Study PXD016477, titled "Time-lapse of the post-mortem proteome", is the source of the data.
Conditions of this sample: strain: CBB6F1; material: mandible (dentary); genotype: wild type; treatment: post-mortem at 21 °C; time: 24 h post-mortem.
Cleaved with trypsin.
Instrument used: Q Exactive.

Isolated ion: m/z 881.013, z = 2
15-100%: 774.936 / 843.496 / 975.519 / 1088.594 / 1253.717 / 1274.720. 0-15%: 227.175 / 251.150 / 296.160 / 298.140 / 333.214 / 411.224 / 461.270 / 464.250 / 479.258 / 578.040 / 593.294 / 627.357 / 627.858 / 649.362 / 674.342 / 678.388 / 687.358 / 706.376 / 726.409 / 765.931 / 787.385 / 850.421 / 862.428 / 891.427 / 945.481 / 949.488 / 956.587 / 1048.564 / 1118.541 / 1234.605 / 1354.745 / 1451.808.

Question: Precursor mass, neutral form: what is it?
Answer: M = (m/z − 1.00728) × 2 = 1760.011 Da.

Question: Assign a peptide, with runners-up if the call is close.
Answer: {"LVPPTPAEIPTAIQSVK": "firm, 99%"}

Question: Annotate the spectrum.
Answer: 774.936 (y15(2+)), 1253.717 (y12), 843.496 (y8), 1451.808 (y14), 765.931 (y15-H2O(2+)), 593.294 (int PPTPAE), 1354.745 (y13), 956.587 (y9), 296.160 (int PPT), 411.224 (int PAEI), 726.409 (y14(2+)), 298.140 (int PAE), 333.214 (y3), 461.270 (y4), 627.357 (y12(2+)), 464.250 (int PPTPA)

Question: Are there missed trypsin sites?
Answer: The peptide contains none.

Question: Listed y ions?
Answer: y3, y4, y8, y9, y12, y13, y14 and y15.